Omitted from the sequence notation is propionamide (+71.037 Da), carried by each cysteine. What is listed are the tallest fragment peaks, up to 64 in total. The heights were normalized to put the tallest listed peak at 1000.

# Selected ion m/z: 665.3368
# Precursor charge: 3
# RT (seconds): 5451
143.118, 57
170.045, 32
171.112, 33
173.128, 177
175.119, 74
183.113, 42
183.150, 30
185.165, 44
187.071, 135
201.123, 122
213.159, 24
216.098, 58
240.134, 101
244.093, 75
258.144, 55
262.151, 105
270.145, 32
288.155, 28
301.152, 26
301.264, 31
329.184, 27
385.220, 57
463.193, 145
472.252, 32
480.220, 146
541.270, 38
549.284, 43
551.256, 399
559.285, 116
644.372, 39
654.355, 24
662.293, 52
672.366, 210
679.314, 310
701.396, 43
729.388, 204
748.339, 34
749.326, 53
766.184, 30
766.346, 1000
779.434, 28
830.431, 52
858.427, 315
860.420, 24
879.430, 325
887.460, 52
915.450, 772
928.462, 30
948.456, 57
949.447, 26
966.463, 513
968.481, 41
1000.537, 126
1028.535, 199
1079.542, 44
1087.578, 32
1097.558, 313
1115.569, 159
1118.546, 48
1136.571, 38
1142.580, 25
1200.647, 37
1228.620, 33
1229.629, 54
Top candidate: RVESSLGEGLSLSQAW[+31.9898]SR (confidence 90%)
Mods: dioxidation on W16
Formula: C83H136N26O31
Monoisotopic mass: 1992.9865 Da
Precursor error: +1.0 ppm
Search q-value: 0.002
Observed mass: 1992.989 Da
Order taken from the database: R1-E3
Interpreted peaks:
int. LG-28	143.12
int. LG	171.11
int. SL-28	173.13
y1	175.12
int. SL-18	183.11
int. GE	187.07
int. SL	201.12
int. SQ	216.10
int. SLG-18	240.13
int. GEG	244.09
int. SLG	258.14
y2	262.15
int. SSL-18	270.15
int. SSL	288.16
b3	385.22
y3-17	463.19
b4	472.25
y3	480.22
b5-18	541.27
b11-18^2	549.28
y4	551.26
b5	559.29
a6	644.37
b6-18	654.36
y5-17	662.29
b6	672.37
y5	679.31
a7	701.40
b7	729.39
y6-18	748.34
y6-17	749.33
y6	766.35
a8	830.43
b8	858.43
y7	879.43
a9	887.46
b9	915.45
y8-18	948.46
y8	966.46
a10	1000.54
b10	1028.54
y9	1079.54
a11	1087.58
b11-18	1097.56
b11	1115.57
y10	1136.57

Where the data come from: Conditions of this sample: method: Q Exactive HF. Proteolysis was carried out with trypsin. Dissociation method: HCD.